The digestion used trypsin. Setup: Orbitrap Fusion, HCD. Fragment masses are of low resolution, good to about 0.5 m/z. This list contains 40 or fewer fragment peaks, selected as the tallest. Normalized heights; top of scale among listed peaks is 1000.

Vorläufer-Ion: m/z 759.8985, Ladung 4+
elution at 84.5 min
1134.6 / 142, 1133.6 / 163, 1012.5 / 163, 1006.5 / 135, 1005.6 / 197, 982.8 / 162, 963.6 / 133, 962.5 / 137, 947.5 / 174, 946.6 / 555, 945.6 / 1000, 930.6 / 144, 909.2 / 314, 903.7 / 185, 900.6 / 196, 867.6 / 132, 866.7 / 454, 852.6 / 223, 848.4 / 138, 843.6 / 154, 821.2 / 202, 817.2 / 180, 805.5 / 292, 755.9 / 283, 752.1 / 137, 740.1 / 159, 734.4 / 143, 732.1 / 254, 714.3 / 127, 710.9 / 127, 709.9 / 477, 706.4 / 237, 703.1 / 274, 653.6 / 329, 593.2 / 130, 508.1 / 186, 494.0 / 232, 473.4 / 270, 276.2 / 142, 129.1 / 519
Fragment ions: y6 734.4 | y7 +N 848.4 | y8 +P 945.6 | y8^2 473.4 | y14^2 817.2 | y15^2 +V 866.7 | y16^2 +Q 930.6 | y17^2 +Y 1012.5 | y19^3 +GH 740.1 | b9^2 508.1 | b11^2 +YQ 653.6 | b12^2 +V 703.1 | b15^2 +DPS 852.6 | b16^2 +L 909.2 | b17^2 +F 982.8 | b15-H2O^2 843.6 | y8 M+1 946.6
Possible identities:
1. LAQQHIEGHYQVDPSLFKPNADFLLR: 90%
Chemical formula: C139H210N38O39 | Monoisotopic mass: 3035.5617 Da | Precursor error: +1.0 ppm | Bond coverage: 11 of 25 | Precursor neutral mass: 3035.565 Da | Order taken from the database: L1-E7, G8-H9, D13-S15, A21-R26